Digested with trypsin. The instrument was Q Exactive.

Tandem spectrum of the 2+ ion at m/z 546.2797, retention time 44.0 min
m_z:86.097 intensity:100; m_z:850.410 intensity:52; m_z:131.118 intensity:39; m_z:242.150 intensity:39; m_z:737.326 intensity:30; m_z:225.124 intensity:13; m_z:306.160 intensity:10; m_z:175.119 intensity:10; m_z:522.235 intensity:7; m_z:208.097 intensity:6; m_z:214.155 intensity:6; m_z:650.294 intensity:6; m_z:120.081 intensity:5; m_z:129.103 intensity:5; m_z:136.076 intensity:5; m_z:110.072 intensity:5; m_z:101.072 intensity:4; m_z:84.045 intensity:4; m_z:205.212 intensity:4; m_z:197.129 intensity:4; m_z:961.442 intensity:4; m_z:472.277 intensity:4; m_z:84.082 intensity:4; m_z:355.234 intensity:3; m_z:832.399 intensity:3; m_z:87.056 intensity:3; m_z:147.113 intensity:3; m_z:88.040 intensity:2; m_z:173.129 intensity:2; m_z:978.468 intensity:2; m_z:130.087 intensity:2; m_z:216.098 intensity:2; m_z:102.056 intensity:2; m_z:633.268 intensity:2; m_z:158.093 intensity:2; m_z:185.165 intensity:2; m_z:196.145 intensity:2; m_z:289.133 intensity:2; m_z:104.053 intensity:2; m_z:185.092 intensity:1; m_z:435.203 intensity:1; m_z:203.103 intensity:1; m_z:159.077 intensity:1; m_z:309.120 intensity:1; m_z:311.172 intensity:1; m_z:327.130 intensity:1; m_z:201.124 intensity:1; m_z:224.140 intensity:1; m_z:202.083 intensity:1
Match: LQLSQSEMR
How sure: 99%
Elemental formula: C44H78N14O16S
Calculated mass: 1090.5441 Da
Explained intensity: 75%
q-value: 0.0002
Observed mass: 1090.545 Da
Explained peaks: 84.045 -> imm E-H2O | 86.097 -> imm L/I | 101.072 -> imm Q | 102.056 -> imm E | 104.053 -> imm M | 158.093 -> y1-NH3 | 173.129 -> internal-LS-CO | 175.119 -> y1 | 201.124 -> internal-LS | 214.155 -> a2 | 216.098 -> internal-SQ | 224.140 -> b2-H2O | 225.124 -> b2-NH3 | 242.150 -> b2 | 289.133 -> y2-NH3 | 306.160 -> y2 | 355.234 -> b3 | 435.203 -> y3 | 522.235 -> y4 | 633.268 -> y5-NH3 | 650.294 -> y5 | 737.326 -> y6 | 832.399 -> y7-H2O | 850.410 -> y7 | 961.442 -> y8-NH3 | 978.468 -> y8